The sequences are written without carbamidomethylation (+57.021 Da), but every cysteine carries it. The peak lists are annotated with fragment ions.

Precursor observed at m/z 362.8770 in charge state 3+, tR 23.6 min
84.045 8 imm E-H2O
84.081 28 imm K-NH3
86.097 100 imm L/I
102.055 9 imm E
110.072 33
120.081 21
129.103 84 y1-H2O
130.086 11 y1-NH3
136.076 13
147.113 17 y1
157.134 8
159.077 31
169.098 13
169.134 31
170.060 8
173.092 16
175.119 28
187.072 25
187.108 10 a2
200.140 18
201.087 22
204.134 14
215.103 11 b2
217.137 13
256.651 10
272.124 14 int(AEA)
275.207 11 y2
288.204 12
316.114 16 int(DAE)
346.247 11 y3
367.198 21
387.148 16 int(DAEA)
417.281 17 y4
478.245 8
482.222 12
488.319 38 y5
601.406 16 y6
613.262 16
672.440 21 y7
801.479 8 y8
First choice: VDAEAIAAAKK 0.99
Elemental formula: C47H83N13O16; Mass error: +1.0 ppm; Intensity explained: 54%; Protein's organism: Streptomyces peucetius; Neutral mass: 1085.609 Da; Order taken from the database: V1-D2

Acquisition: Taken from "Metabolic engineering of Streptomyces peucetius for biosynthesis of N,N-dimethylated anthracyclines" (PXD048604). Source species: Streptomyces peucetius subsp. caesius. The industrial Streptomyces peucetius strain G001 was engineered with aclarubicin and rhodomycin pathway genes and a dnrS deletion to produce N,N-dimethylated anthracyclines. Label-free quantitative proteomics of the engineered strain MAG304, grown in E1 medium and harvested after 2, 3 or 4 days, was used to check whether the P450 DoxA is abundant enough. Proteins were subjected to digestion with trypsin. Mass spectrometer Q Exactive HF, fragmentation HCD.